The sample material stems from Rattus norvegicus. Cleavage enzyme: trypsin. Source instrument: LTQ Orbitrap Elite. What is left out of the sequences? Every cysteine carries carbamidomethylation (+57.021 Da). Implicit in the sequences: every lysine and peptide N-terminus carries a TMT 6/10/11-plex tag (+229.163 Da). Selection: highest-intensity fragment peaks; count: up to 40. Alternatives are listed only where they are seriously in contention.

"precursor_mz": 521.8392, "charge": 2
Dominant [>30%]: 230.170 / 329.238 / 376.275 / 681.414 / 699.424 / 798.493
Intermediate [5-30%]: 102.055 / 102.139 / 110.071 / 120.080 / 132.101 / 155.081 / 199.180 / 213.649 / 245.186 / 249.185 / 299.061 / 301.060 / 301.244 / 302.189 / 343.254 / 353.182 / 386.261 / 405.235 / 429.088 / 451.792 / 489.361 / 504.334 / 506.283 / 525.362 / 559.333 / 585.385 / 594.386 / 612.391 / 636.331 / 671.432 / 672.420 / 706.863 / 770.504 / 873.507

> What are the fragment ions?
[(699.424, "b5"), (329.238, "b1"), (681.414, "b5-H2O"), (230.170, "intact tag"), (798.493, "b6"), (612.391, "b4"), (594.386, "b4-H2O"), (525.362, "b3"), (671.432, "a5"), (245.186, "y2"), (301.244, "a1"), (132.101, "y1")]

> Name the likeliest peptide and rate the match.
VPVSSVLI
Probability correct: 99%

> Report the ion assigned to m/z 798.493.
m/z 798.493 = b6; the first 6 residues (VPVSSV), charge 1+.

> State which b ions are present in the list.
b1, b3, b4, b5 and b6.

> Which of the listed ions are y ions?
y1 and y2.